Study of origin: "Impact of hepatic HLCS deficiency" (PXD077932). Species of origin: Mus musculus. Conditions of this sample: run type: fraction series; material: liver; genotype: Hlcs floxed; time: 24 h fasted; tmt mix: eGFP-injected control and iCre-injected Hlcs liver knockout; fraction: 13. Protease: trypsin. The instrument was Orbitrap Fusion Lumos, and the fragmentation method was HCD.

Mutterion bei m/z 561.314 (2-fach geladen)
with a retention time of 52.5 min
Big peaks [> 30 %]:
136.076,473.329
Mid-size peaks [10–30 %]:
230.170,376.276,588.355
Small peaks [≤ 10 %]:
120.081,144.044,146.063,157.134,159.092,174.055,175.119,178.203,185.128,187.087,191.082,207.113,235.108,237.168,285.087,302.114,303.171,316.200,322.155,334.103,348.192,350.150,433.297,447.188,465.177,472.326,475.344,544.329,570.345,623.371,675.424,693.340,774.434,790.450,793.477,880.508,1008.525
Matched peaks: 376.28 (y1 +K[TMT6plex]), 473.33 (y2 +P), 588.36 (y3 +D), 774.43 (y4 +W), 185.13 (b2 +IA), 348.19 (b3 +Y), 570.35 (y3-H2O), 157.13 (a2), 207.11 (internal AY-CO), 235.11 (internal AY), 302.11 (internal WD), 322.16 (internal YW-CO), 350.15 (internal YW), 465.18 (internal YWD), 136.08 (immonium Y), 159.09 (immonium W), 230.17 (cleaved tag)
Shortlist:
  IAYWDPK[TMT6plex] - confident, 99%
Modifications: a TMT 6/10/11-plex tag on K7; Monoisotopic mass: 1120.6120 Da; Bonds covered: 5 of 6; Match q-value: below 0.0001; Protein match: Alpha-tocopherol transfer protein (Ttpa, Q8BWP5); Species: Mus musculus; Precursor neutral mass: 1120.613 Da; Order not fixed by the main ion series: I1-A2